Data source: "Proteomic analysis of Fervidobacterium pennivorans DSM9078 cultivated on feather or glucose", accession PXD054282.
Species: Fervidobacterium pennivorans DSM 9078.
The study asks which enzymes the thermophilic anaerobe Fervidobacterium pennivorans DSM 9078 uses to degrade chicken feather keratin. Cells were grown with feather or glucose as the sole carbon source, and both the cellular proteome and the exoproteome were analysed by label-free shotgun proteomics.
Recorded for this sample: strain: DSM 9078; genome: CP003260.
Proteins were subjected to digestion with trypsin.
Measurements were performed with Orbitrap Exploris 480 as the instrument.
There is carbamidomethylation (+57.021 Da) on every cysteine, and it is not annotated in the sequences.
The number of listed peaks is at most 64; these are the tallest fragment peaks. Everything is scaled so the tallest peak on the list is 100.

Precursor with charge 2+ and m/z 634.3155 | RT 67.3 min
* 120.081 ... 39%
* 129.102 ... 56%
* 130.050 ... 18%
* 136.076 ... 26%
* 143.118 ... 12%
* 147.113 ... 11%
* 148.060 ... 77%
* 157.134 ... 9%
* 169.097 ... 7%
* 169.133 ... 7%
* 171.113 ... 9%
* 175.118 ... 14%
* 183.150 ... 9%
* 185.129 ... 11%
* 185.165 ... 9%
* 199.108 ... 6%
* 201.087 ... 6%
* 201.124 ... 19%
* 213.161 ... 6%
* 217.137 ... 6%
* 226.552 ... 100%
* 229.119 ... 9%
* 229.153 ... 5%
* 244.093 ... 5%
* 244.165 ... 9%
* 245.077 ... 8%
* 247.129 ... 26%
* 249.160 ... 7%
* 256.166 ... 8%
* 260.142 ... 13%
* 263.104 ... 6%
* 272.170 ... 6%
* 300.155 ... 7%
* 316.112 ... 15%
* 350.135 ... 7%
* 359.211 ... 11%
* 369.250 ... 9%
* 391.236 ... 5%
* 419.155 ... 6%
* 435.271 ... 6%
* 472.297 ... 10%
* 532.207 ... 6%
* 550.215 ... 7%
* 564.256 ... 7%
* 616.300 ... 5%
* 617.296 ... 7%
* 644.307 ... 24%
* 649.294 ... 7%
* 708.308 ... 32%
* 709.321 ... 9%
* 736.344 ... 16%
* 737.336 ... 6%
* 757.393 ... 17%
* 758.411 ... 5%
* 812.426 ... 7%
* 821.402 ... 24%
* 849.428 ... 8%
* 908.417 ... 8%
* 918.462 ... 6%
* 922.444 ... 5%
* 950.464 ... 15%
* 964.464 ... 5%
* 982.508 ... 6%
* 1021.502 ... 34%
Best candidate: MKVISFDEAVE, probability 0.99
Share of listed intensity explained: 31%
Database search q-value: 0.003
From protein: 3-oxoacid CoA-transferase, A subunit (Ferpe_0536, H9UAY1)
Residues: 1-11
Protein's organism: Fervidobacterium pennivorans
Neutral mass: 1266.616 Da
Specificity: one end was not made by the enzyme
Labelled peaks: Imm-F = 120.081 | y1-H2O+ = 130.050 | y1+ = 148.060 | y2-H2O+ = 229.119 | y2+ = 247.129 | b2+ = 260.142 | y3-H2O+ = 300.155 | DEA internal = 316.112 | SFD internal = 350.135 | b3+ = 359.211 | b4+ = 472.297 | b8+ = 950.464 | b9+ = 1021.502